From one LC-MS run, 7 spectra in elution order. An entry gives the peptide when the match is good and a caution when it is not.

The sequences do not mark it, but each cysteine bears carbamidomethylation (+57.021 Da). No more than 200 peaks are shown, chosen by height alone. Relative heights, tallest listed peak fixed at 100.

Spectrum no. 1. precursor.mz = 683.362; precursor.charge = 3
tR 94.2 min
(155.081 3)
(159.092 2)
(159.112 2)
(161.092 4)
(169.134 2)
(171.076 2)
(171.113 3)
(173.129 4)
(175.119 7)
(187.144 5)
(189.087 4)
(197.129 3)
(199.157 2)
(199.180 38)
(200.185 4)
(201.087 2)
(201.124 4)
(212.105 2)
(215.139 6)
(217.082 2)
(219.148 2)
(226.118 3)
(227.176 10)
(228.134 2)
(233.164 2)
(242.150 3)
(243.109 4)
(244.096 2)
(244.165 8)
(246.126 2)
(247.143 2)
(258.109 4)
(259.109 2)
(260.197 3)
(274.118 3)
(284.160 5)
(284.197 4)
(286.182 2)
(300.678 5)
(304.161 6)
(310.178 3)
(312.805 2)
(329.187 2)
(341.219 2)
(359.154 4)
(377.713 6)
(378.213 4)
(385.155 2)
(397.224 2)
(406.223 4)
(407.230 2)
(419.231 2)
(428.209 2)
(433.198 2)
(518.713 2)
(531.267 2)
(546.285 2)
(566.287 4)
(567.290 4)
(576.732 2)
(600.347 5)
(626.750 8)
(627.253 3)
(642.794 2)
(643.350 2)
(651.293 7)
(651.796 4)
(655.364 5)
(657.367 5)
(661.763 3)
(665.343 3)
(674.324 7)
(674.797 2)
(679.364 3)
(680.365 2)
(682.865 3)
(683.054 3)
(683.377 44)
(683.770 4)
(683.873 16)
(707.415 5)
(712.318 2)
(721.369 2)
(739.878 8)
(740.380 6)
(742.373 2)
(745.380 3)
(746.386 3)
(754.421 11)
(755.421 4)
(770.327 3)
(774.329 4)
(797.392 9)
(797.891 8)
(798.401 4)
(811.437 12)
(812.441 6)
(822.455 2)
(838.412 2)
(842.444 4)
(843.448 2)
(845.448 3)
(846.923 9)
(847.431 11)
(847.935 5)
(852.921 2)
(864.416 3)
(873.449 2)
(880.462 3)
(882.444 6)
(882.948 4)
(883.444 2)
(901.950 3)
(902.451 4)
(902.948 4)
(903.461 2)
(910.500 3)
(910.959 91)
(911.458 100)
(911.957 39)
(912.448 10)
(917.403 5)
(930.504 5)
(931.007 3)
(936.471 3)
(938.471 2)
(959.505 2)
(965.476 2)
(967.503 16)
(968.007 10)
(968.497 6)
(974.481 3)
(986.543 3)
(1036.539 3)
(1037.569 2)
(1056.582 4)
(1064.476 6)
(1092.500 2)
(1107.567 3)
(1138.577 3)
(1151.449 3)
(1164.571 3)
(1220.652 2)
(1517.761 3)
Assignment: AGNLAGVYVYEVGPGPGGITR picked at isotope +1 (confidence 0.90)
Theoretical neutral mass: 2046.0534 Da
Backbone bonds with an ion: 9 of 20
Neutral mass: 2047.064 Da (M+1 peak)
Residues whose order the peaks leave open: A1-N3, L4-Y8, Y10-E11, P16-T20
Ions assigned:
175.119 → y1
243.109 → b3
300.678 → y6²⁺
329.187 → y7²⁺
377.713 → y8²⁺
378.213 → y8²⁺ iso1
397.224 → y9-H2O²⁺
406.223 → y9²⁺
566.287 → b7-NH3
567.290 → b7-NH3 iso1
600.347 → y6
657.367 → y7
746.386 → b8
754.421 → y8
755.421 → y8 iso1
811.437 → y9
812.441 → y9 iso1
845.448 → b9
910.500 → y10

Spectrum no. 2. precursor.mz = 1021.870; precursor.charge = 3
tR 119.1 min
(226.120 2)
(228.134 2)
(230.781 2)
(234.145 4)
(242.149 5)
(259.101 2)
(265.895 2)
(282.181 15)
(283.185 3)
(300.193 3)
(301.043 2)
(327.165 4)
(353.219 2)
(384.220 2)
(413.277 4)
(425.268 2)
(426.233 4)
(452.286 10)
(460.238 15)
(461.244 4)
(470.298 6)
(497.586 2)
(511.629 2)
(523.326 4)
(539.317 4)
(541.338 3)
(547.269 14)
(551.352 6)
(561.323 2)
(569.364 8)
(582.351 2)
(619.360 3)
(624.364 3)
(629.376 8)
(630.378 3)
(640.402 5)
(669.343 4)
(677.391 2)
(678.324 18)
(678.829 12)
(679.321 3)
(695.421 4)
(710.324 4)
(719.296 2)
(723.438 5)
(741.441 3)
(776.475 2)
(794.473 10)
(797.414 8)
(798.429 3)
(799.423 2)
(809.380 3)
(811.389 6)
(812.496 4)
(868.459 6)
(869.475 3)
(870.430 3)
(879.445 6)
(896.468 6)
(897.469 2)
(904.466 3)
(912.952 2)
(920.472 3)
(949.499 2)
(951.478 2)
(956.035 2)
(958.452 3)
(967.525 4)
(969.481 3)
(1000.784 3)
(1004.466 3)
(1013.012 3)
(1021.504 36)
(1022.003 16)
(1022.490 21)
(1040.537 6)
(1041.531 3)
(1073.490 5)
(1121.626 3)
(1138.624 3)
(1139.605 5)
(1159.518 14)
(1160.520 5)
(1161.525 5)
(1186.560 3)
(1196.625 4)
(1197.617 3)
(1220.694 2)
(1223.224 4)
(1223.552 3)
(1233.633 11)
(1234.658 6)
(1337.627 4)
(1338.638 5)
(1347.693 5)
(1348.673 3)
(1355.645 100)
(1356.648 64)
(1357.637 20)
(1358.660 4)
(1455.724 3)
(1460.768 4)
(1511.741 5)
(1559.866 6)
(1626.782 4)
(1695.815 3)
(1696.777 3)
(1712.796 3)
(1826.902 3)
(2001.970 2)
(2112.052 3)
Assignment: VTVLGVATAPTQVLSNGVPVSNFTYSPESK picked at isotope +1 (confidence 0.55); VTVLGVATAPTQVLSN(deam)GVPVSNFTYSPESK (confidence 0.45)
Neutral mass: 3062.588 Da (M+1 peak)
Ions assigned (top candidate):
228.134 → internal QV
234.145 → y2
259.101 → internal SNG
282.181 → b3-H2O
283.185 → b3-H2O iso1
300.193 → b3
327.165 → internal PTQ
353.219 → internal GVPV
413.277 → b4
426.233 → internal PTQV
452.286 → b5-H2O
460.238 → y4
461.244 → y4 iso1
470.298 → b5
539.317 → internal PTQVL
547.269 → y5
551.352 → b6-H2O
569.364 → b6
640.402 → b7
678.324 → y12²⁺
678.829 → y12²⁺ iso1
710.324 → y6
723.438 → b8-H2O
741.441 → b8
794.473 → b9-H2O
811.389 → y7
812.496 → b9
958.452 → y8
1121.626 → b12-NH3
1138.624 → b12
1159.518 → y10
1160.520 → y10 iso1
1161.525 → y10 iso2
1220.694 → b13-NH3
1337.627 → y12-H2O
1338.638 → y12-NH3
1355.645 → y12
1356.648 → y12 iso1
1511.741 → y14
1695.815 → y16-NH3
1712.796 → y16

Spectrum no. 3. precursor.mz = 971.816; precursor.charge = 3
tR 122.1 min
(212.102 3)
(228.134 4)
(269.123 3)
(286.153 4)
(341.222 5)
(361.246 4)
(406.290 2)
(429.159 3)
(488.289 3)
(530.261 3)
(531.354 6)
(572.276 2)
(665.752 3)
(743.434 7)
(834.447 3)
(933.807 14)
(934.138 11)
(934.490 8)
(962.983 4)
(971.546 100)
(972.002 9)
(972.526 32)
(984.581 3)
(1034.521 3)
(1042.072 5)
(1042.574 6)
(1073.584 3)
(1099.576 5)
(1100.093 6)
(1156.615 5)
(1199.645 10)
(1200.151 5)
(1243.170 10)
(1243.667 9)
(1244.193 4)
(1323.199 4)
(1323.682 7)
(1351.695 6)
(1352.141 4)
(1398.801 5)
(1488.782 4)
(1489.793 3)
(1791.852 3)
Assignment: GGPGCSSLDGFLTEHGPFLIQPDGITLK (confidence 0.90)
Theoretical neutral mass: 2912.4378 Da
Backbone bonds with an ion: 12 of 27
Neutral mass: 2912.426 Da
Termini: one end was not made by the enzyme
Residues whose order the peaks leave open: S7-L8, G10-H15, G16-L19, I20-Q21, P22-D23, G24-I25, T26-K28
Ions assigned:
212.102 → b3
269.123 → b4
361.246 → y3
429.159 → b5
531.354 → y5
743.434 → y7
933.807 → y26³⁺
934.138 → y26³⁺ iso1
984.581 → y9
1042.072 → y19²⁺
1042.574 → y19²⁺ iso1
1099.576 → y20²⁺
1199.645 → y22²⁺
1200.151 → y22²⁺ iso1
1243.170 → y23²⁺
1243.667 → y23²⁺ iso1
1323.199 → y24²⁺
1351.695 → y25²⁺
1398.801 → y13

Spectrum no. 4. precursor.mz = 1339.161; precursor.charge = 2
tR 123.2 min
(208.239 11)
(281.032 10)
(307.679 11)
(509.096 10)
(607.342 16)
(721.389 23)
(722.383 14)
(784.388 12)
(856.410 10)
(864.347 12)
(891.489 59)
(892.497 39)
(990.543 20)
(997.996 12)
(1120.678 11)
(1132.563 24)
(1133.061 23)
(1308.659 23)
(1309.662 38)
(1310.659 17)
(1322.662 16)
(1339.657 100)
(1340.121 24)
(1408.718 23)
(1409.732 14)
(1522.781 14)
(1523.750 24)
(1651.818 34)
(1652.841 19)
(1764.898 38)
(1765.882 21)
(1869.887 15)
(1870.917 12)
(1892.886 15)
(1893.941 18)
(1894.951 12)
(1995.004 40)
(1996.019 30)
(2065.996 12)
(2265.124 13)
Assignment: not identified
Neutral mass: 2676.307 Da

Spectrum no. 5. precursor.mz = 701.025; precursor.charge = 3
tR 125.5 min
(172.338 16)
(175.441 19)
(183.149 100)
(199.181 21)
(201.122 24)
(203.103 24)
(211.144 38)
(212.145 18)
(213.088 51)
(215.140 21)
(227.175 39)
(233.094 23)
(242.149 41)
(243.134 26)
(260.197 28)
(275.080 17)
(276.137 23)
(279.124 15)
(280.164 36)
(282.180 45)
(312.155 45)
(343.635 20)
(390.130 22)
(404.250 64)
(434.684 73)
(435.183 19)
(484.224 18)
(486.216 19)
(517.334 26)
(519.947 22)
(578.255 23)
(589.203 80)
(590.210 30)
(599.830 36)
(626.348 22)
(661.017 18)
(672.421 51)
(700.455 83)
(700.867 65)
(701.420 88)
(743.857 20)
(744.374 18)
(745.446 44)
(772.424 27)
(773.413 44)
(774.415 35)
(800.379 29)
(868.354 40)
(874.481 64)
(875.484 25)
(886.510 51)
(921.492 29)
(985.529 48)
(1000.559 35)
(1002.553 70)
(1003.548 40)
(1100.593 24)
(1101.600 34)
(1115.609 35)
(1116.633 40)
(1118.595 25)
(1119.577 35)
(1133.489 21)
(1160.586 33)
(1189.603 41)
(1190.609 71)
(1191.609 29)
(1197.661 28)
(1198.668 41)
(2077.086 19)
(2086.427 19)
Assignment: QCNDAPISVLQEDIIGSLK picked at isotope +1 (confidence 0.90)
Theoretical neutral mass: 2099.0569 Da
Backbone bonds with an ion: 7 of 18
Source protein: Nipped-B protein (Nipbl, A0A8C2N1I0)
Neutral mass: 2100.053 Da (M+1 peak)
Residues whose order the peaks leave open: Q1-A5, P6-L10, D13-I14, G16-S17, L18-K19
Ions assigned:
260.197 → y2
282.180 → internal API
404.250 → y4
486.216 → internal LQED
517.334 → y5
589.203 → b5
590.210 → b5 iso1
745.446 → y7
868.354 → b8-H2O
874.481 → y8
875.484 → y8 iso1
985.529 → y9-NH3
1002.553 → y9
1003.548 → y9 iso1
1197.661 → y11-NH3
1198.668 → y11-NH3 iso1

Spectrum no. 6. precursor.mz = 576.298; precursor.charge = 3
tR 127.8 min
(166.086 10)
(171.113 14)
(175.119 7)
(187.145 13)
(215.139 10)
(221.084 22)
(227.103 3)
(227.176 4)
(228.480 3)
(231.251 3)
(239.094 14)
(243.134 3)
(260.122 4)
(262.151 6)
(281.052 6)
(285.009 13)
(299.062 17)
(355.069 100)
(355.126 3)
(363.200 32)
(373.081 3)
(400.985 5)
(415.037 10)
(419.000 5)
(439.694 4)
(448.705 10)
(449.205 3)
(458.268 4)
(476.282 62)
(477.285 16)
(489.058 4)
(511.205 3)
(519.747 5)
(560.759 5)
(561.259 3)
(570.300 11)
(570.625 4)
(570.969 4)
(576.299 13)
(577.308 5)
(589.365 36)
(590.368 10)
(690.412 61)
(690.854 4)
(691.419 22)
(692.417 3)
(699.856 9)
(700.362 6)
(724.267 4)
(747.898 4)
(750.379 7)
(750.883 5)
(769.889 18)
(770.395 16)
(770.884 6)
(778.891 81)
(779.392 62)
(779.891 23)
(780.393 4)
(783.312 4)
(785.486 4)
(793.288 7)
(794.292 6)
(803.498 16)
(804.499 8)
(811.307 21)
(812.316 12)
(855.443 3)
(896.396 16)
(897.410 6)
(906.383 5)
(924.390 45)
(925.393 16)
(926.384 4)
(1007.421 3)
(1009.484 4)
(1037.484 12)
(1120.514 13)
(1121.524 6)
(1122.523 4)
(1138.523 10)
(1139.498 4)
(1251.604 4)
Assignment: GLGTDEESILTLLTSR plus a sodium ion in place of a proton (+21.982 Da), site not determined (confidence 0.90)
Neutral mass: 1725.872 Da
Ions assigned:
171.113 → b2
175.119 → y1
187.145 → internal LT-CO
215.139 → internal LT
227.176 → internal IL
262.151 → y2
363.200 → y3
458.268 → y4-H2O
476.282 → y4
477.285 → y4 iso1
570.300 → precursor-H2O³⁺
570.625 → precursor-NH3³⁺
576.299 → precursor³⁺
589.365 → y5
590.368 → y5 iso1
690.412 → y6
690.854 → y12-H2O²⁺
691.419 → y6 iso1
692.417 → y6 iso2
699.856 → y12²⁺
700.362 → y12²⁺ iso1
724.267 → b7
750.379 → y13²⁺
750.883 → y13²⁺ iso1
769.889 → y14-H2O²⁺
770.395 → y14-H2O²⁺ iso1
778.891 → y14²⁺
779.392 → y14²⁺ iso1
779.891 → y14²⁺ iso2
780.393 → y14²⁺ iso3
783.312 → a8
785.486 → y7-H2O
793.288 → b8-H2O
794.292 → b8-H2O iso1
803.498 → y7
804.499 → y7 iso1
811.307 → b8
812.316 → b8 iso1
896.396 → a9
906.383 → b9-H2O
924.390 → b9
925.393 → b9 iso1
1009.484 → a10
1037.484 → b10
1120.514 → b11-H2O
1121.524 → b11-H2O iso1
1122.523 → b11-H2O iso2
1138.523 → b11
1251.604 → b12

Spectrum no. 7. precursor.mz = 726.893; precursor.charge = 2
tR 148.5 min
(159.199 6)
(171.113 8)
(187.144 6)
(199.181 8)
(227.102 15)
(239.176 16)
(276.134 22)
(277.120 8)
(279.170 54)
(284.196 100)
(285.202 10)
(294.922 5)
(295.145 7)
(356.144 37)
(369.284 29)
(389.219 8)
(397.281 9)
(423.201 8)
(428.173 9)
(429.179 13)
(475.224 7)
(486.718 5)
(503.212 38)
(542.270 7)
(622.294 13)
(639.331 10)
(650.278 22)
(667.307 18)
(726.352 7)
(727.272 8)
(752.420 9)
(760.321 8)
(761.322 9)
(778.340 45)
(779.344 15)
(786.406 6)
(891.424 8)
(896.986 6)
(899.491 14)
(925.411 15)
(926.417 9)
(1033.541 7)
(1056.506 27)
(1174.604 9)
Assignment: LGLIPEEFFQFL (confidence 0.99)
Theoretical neutral mass: 1451.7701 Da
Backbone bonds with an ion: 6 of 11
Neutral mass: 1451.771 Da
Termini: one end was not made by the enzyme
Residues whose order the peaks leave open: L1-G2, P5-E7, F9-Q10, F11-L12
Ions assigned:
171.113 → b2
279.170 → y2
284.196 → b3
285.202 → b3 iso1
356.144 → internal PEE
369.284 → a4
389.219 → y3-H2O
397.281 → b4
423.201 → internal FFQ
503.212 → internal PEEF
752.420 → b7
778.340 → internal PEEFFQ
779.344 → internal PEEFFQ iso1
899.491 → b8
1056.506 → y8
1174.604 → b10

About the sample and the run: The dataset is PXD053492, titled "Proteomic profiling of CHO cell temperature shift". Material from Cricetulus griseus was analysed. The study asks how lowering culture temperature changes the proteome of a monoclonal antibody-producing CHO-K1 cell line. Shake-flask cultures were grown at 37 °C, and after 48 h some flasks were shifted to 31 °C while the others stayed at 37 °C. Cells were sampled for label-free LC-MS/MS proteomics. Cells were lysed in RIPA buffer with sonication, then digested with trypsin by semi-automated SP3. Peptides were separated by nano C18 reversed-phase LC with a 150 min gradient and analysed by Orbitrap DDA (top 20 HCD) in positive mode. Conditions of this sample: strain: CHO-K1 (monoclonal antibody producing); material: cells; medium: SFM-II; treatment: 37 °C (no shift). Proteins were subjected to digestion with trypsin. Spectra from Orbitrap Eclipse, fragmentation method HCD.